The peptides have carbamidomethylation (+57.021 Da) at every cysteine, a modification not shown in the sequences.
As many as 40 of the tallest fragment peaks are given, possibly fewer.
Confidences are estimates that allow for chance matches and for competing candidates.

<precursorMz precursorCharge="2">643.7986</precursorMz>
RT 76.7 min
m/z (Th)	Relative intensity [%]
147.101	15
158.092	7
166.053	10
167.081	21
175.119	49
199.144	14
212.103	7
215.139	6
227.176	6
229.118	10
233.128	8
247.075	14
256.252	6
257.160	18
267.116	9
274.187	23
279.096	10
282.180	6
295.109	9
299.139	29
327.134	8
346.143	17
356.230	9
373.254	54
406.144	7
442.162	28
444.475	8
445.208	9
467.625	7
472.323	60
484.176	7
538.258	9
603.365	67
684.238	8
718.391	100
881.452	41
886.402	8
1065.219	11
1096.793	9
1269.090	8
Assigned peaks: y1 175.119, y2 274.187, y3 373.254, y4 472.323, y5 603.365, y6 718.391, y7 881.452, b3 406.144, b5 684.238, y1-17 158.092, y2-17 257.160, y3-17 356.230, int VV 199.144, int DM 247.075, int MY-28 267.116, int YD 279.096, int MY 295.109, int YY-28 299.139, int YY 327.134, int DMV 346.143, int YYD 442.162, int DMVV 445.208
Interpretation: (pyro)-QMYYDMVVVR, 0.99
Modified residues: cyclisation to pyroglutamate on the N-terminus | Formula: C58H87N13O16S2 | Precursor error: -0.7 ppm | Share of listed intensity explained: 78% | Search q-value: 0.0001 | Protein match: Pyruvate dehydrogenase E1 component subunit alpha (MMYC01_201181, A0A175WGA1) | Protein positions: 83-92 | Organism: Madurella mycetomatis | Precursor neutral mass: 1285.583 Da

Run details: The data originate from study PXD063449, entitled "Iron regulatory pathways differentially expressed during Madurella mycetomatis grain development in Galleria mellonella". Sample organism: Madurella mycetomatis. Peptides were generated by digestion with trypsin. Acquired on Q Exactive with HCD.